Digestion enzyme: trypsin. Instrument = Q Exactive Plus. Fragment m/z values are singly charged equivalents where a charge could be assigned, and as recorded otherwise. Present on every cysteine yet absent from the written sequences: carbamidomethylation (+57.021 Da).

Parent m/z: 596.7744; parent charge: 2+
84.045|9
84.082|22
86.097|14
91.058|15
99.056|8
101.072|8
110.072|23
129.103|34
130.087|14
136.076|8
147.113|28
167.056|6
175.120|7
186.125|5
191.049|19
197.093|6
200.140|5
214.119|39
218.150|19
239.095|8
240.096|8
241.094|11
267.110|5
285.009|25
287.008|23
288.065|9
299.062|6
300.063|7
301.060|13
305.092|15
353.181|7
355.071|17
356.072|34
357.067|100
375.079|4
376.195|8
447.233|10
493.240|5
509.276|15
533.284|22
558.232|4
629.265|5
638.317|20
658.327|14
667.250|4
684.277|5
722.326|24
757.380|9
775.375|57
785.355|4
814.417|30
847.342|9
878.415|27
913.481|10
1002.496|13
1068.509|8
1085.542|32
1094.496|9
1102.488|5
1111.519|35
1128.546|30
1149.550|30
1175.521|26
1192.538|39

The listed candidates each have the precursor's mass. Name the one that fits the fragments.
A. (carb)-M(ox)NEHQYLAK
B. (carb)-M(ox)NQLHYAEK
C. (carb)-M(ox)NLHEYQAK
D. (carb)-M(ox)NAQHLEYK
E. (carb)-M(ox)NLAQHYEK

C, (carb)-M(ox)NLHEYQAK.

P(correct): 0.90
Peak labels: 147.113 -> y1 | 218.150 -> y2 | 509.276 -> y4 | 638.317 -> y5 | 775.375 -> y6 | 1002.496 -> y8 | 191.049 -> b1 | 305.092 -> b2 | 684.277 -> b5 | 847.342 -> b6 | 129.103 -> y1-H2O | 130.087 -> y1-NH3 | 200.140 -> y2-H2O | 493.240 -> y8-NH3++ | 241.094 -> b2-CH4SO | 288.065 -> b2-NH3 | 667.250 -> b5-NH3 | 1192.538 -> precursor | 558.232 -> internal-HEYQ | 84.045 -> immonium E-H2O | 84.082 -> immonium K-NH3 | 86.097 -> immonium L/I | 101.072 -> immonium Q | 110.072 -> immonium H | 136.076 -> immonium Y